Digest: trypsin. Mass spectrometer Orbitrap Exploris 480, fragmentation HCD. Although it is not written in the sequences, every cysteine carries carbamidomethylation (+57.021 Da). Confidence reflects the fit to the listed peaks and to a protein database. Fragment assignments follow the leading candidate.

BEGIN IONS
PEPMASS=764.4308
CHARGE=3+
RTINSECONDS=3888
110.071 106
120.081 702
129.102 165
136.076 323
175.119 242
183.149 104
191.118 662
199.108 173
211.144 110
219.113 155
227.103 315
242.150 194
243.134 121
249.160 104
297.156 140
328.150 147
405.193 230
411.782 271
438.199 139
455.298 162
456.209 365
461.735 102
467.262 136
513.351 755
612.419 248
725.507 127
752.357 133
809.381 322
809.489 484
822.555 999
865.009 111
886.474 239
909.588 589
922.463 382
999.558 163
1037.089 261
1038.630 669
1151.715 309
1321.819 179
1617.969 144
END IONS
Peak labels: y1 at 175.12, y4 at 513.35, y5 at 612.42, y6 at 725.51, y7 at 822.56, y7++ at 411.78, y8 at 909.59, y8++ at 455.30, y9 at 1038.63, y10 at 1151.72, y12 at 1321.82, y15 at 1617.97, y15++ at 809.49, y19++ at 1037.09, b2 at 219.11, y16-NH3++ at 865.01, a2 at 191.12, int PI-CO at 183.15, int PE-CO at 199.11, int PI at 211.14, int PE at 227.10, int IE at 243.13, int QPA at 297.16, int PET at 328.15, int PETQ at 456.21, int PAQGL at 467.26, F immonium at 120.08
First choice: AFPETQPAQGLIESPIVPIKR, probability 99%
PTMs: none; Calculated mass: 2290.2685 Da; Bond coverage: 11 of 20; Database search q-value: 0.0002; Residues whose order the peaks leave open: A1-F2, P3-Q6, P7-Q9, G10-L11, P18-K20